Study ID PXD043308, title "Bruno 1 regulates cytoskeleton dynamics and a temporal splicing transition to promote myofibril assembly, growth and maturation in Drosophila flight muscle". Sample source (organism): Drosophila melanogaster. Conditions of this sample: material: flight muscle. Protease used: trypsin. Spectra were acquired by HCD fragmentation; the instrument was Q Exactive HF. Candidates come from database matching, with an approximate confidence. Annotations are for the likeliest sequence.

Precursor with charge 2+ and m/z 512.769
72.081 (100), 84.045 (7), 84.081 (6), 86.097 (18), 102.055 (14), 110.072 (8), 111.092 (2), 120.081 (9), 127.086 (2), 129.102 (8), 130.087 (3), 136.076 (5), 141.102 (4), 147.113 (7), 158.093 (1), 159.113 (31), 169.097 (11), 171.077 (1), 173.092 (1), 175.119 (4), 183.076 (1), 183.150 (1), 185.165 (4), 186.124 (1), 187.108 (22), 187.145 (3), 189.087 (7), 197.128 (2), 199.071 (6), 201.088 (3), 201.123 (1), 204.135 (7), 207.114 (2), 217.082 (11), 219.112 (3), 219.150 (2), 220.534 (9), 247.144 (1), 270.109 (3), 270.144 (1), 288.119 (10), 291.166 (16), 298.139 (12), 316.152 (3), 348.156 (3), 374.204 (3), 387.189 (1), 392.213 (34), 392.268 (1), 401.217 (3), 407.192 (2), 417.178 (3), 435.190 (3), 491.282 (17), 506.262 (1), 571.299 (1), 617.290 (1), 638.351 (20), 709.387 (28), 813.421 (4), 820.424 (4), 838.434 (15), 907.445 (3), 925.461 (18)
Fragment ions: y1 at 147.11, y2 at 204.14, y3 at 291.17, y4 at 392.21, y5 at 491.28, y6 at 638.35, y7 at 709.39, y8 at 838.43, y9 at 925.46, b2 at 187.11, b3 at 316.15, b4 at 387.19, y1-H2O at 129.10, y1-NH3 at 130.09, y2-H2O at 186.12, y4-H2O at 374.20, y8-H2O at 820.42, y9-H2O at 907.45, b2-H2O at 169.10, b3-H2O at 298.14, a2 at 159.11, int. TS-H2O at 171.08, int. EA-CO at 173.09, int. EA-H2O at 183.08, int. TS at 189.09, int. SE-H2O at 199.07, int. EA at 201.09, int. VT at 201.12, int. SE at 217.08, int. AF at 219.11, int. FV-CO at 219.15, int. FV at 247.14, int. SEA-H2O at 270.11, int. SEA at 288.12, int. EAF at 348.16, int. SEAF at 435.19, imm V at 72.08, imm E-H2O at 84.05, imm K-NH3 at 84.08, imm E at 102.06, imm F at 120.08
Proposed peptide: VSEAFVTSGK [99%]
Mods: none
Intensity explained: 85%
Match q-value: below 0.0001
Precursor neutral mass: 1023.523 Da
Residues the ladder does not order: none